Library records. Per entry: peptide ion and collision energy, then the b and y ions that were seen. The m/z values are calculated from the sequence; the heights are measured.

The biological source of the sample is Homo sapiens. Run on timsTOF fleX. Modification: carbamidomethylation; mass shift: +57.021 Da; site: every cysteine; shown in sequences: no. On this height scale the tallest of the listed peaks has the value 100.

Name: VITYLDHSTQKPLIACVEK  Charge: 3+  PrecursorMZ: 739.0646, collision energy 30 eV
465.260	100	y8^2
535.254	25	y4
590.355	26	b5
643.841	37	b11^2
813.419	6	y14^2
832.460	31	y7
869.961	52	y15^2
929.512	30	y8
951.493	42	y16^2
1002.017	44	y17^2
1030.520	5	b9
1286.674	33	b11
1373.746	14	y12

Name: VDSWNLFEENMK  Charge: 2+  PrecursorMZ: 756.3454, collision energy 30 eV
278.153	43	y2
302.135	82	b3
392.196	78	y3
488.214	45	b4
521.239	48	y4
602.257	39	b5
650.281	28	y5
715.341	53	b6
797.350	100	y6
862.409	28	b7
910.434	54	y7
991.452	29	b8
1024.477	40	y8
1120.495	37	b9
1210.556	14	y9
1234.537	37	b10
1297.588	37	y10
1365.578	21	b11
1412.615	12	y11

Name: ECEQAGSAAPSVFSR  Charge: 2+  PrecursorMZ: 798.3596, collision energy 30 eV
262.151	30	y2
409.219	33	y3
419.123	18	b3
508.288	15	y4
547.182	25	b4
595.320	21	y5
618.219	37	b5
675.240	25	b6
692.373	100	y6
762.272	20	b7
763.410	49	y7
833.309	25	b8
834.447	36	y8
904.346	54	b9
921.479	23	y9
978.500	33	y10
1049.537	21	y11
1088.431	21	b11
1177.596	18	y12
1187.500	3	b12
1306.639	4	y13

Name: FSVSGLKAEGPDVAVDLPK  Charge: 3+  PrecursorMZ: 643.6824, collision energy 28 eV
321.695	47	y6^2
477.269	100	y9^2
478.230	42	b5
488.759	65	b10^2
505.779	92	y10^2
571.345	35	y5
642.382	39	y6
644.333	10	b13^2
719.409	43	b7
726.409	90	y14^2
741.451	46	y7
754.920	69	y15^2
798.436	97	y16^2
847.970	46	y17^2
856.477	40	y8
891.486	78	y18^2
891.967	61	b18^2
953.530	42	y9
976.510	36	b10
1010.552	58	y10
1188.589	75	b12

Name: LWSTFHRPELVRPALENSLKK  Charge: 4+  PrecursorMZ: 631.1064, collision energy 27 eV
300.171	66	b2
388.292	21	y3
464.743	100	b7^2
589.367	37	y5
718.409	45	y6
797.470	85	y14^2
999.583	39	y9
1067.563	9	b18^2
1124.105	88	b19^2